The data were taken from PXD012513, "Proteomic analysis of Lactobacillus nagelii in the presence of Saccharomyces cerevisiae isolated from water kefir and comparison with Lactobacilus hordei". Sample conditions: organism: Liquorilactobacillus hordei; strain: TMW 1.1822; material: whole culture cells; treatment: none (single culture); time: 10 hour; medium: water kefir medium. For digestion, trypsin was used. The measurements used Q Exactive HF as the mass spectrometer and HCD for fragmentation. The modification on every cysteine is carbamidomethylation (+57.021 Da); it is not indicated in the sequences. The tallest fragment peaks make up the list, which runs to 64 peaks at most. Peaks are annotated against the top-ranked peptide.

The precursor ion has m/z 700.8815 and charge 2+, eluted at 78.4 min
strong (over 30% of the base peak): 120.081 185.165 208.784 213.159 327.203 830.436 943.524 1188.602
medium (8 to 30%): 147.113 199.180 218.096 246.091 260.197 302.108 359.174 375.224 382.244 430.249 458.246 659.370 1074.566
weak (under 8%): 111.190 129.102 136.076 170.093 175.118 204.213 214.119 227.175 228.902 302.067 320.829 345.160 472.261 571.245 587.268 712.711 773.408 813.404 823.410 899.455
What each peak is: y1 +K 147.11, y2 +L 260.20, y3 +D 375.22, y6 +GNI 659.37, y7 +N 773.41, y8 +G 830.44, y9 +I 943.52, y9++ 472.26, y10 +M 1074.57, y11 +N 1188.60, b2 +IV 213.16, b3 +N 327.20, b4 +M 458.25, y1-H2O 129.10, y8-NH3 813.40, a2 185.17, a4 430.25, internal-VN 214.12, internal-NM-CO 218.10, internal-NM 246.09, internal-VNM 345.16, internal-NMI 359.17
Hits: {"IVNMIGNGNIDLK": "99%"}
Modifications: none; Formula: C60H105N17O19S; Precursor mass error: -0.6 ppm; Explained intensity: 76%; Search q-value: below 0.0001; Order taken from the database: I1-V2, G8-I10